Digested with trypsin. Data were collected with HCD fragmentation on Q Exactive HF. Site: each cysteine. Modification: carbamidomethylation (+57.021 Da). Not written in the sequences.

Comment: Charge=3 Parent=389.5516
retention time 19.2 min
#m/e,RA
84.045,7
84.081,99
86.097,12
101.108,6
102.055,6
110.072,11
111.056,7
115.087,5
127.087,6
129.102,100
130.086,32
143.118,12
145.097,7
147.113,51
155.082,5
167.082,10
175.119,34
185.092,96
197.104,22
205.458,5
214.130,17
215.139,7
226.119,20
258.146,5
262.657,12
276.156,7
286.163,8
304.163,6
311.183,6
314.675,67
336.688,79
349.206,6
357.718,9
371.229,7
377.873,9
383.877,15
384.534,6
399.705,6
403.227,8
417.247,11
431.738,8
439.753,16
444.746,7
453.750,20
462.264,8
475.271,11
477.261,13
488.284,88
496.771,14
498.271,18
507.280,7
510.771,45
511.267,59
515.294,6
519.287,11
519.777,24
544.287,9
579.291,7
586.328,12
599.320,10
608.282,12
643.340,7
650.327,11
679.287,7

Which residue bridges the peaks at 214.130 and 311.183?
The gap comes to 97.053. The residue that fits is proline (P), residue mass 97.053.

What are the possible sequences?
GRPGRPPSTNK
Probability: 99%

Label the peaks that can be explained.
84.08: K-17 immonium | 101.11: K immonium | 129.10: y1-18 | 130.09: y1-17 | 147.11: y1 | 197.10: b2-17 | 214.13: b2 | 262.66: b5^2+ | 311.18: b3 | 383.88: parent-17^3+ | 403.23: b8^2+ | 444.75: b9-18^2+ | 453.75: b9^2+ | 477.26: y9^2+ | 507.28: b5-17 | 510.77: b10^2+ | 643.34: y6

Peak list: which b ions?
b2, b3, b5, b8, b9 and b10.

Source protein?
Cohesin subunit SA-1 (STAG1, Q8WVM7), residues 38 to 48.